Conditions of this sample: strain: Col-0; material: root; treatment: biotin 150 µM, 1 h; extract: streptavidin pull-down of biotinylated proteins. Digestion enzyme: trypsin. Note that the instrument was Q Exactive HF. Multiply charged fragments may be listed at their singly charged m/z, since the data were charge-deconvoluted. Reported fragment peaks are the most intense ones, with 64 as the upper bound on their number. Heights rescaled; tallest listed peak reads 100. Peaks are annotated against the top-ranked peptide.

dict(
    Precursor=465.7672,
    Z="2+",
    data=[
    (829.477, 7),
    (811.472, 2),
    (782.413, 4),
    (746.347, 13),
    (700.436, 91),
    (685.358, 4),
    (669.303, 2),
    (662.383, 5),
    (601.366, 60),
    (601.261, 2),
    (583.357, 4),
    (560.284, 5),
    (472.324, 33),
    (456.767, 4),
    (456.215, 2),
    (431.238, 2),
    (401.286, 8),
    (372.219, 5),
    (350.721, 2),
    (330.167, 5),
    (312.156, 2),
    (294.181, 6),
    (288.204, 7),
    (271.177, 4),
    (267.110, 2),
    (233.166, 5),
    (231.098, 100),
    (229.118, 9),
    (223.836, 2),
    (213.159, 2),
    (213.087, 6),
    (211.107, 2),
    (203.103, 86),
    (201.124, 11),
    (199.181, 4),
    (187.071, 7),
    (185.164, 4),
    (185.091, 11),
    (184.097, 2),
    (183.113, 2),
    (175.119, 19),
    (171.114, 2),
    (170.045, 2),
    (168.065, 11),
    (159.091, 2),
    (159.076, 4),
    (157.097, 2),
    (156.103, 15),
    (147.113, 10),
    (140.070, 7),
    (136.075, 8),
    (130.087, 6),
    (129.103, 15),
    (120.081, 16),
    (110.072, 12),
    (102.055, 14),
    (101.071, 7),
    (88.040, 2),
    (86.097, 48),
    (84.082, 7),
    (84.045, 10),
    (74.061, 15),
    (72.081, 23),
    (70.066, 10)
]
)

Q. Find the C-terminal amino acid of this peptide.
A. Arginine (R)

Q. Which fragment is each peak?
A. 72.081 -> V immonium | 74.061 -> a1 | 84.045 -> E-H2O immonium | 86.097 -> L/I immonium | 102.055 -> E immonium | 175.119 -> y1 | 201.124 -> int EV-CO | 203.103 -> a2 | 211.107 -> int EV-H2O | 213.087 -> b2-H2O | 229.118 -> int EV | 231.098 -> b2 | 271.177 -> y2-NH3 | 288.204 -> y2 | 312.156 -> b3-H2O | 330.167 -> b3 | 350.721 -> y6^2 | 401.286 -> y3 | 472.324 -> y4 | 583.357 -> y5-H2O | 601.366 -> y5 | 700.436 -> y6 | 811.472 -> y7-H2O | 829.477 -> y7

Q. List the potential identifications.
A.
  TEVEALIR - secure, 99%

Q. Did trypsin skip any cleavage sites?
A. Missed cleavages: none.

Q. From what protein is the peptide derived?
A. Trihelix transcription factor GT-2 (GT-2, Q39117), residues 401 to 408 (other genes whose proteins hold it: 1).

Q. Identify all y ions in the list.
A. y1, y2, y3, y4, y5, y6 and y7.